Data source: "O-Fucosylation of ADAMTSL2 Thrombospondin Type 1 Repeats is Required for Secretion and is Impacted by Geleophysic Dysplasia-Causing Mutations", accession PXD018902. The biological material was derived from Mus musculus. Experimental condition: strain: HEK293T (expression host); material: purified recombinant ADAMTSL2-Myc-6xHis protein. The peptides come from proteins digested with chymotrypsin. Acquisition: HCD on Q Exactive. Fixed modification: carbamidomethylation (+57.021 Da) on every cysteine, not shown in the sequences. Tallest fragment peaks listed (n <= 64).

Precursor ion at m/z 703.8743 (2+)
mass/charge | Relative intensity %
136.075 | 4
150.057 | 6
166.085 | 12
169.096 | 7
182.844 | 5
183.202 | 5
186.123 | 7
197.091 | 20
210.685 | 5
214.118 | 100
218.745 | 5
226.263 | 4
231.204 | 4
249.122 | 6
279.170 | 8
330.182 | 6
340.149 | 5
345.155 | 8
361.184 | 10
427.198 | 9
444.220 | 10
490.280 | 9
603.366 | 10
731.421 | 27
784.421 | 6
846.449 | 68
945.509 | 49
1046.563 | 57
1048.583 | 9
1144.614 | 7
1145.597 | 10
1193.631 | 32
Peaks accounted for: 150.057 y1, 186.123 a2, 197.091 b2-NH3, 214.118 b2, 249.122 int(FT), 361.184 b3, 444.220 b4-H2O, 490.280 y4, 603.366 y5, 731.421 y6, 846.449 y7, 945.509 y8, 1046.563 y9, 1144.614 b10, 1193.631 y10
Proposed sequence: VNFTVDQIRAIM
Confidence: secure, 99%
Formula: C62H103N17O18S | Calculated monoisotopic mass: 1405.7388 Da | Bond coverage: 9 of 11 | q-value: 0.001 | Source protein: Elongation factor 2 (Eef2, P58252) | Location: 2-13 | Taxon: Mus musculus | Measured neutral mass: 1405.734 Da | Stretches of unproven order: V1-N2, R9-A10